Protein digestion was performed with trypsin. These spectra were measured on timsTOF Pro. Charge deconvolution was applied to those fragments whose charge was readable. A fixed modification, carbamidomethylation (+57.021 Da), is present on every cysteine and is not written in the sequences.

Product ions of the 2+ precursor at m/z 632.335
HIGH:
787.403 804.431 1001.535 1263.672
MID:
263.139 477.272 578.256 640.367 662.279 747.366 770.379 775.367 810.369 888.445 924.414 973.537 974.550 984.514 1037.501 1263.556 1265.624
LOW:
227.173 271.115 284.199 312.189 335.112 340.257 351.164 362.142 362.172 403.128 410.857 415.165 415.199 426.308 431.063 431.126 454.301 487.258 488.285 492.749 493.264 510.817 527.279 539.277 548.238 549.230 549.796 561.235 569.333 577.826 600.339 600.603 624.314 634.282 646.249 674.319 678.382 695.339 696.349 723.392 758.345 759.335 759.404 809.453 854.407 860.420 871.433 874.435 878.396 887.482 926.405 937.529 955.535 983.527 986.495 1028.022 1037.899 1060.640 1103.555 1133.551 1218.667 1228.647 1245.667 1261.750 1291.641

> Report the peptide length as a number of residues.
Number of residues: 10.

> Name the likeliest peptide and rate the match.
LIINDAM[+15.9949]K[+86.0368]PF (highly likely)

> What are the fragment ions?
y2	263.139
y3	477.272
y4	624.314
y5	695.339
y6	810.369
y7	924.414
y8	1037.501
b2	227.173
b3	340.257
b4	454.301
b5	569.333
b6	640.367
b7	787.403
b8	1001.535
b9^2	549.796
y7-CH4SO	860.420
y9-NH3	1133.551
b7-NH3	770.379
b8-H2O	983.527
b8-NH3	984.514
b8-NH3^2	492.749
a4	426.308
a7	759.404
a8	973.537
p-CH4SO^2	600.339
p	1263.672
int K[+86.0368]P-CO	284.199
int K[+86.0368]P	312.189
int M[+15.9949]K[+86.0368]	362.172
int DAM[+15.9949]K[+86.0368]	548.238

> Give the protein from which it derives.
Low-density lipoprotein receptor-related protein 2 (Lrp2, A2ARV4), residues 4268 to 4277.

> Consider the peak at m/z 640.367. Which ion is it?
The peak at m/z 640.367 comes from b6, that is, the first 6 residues (LIINDA), charge 1+.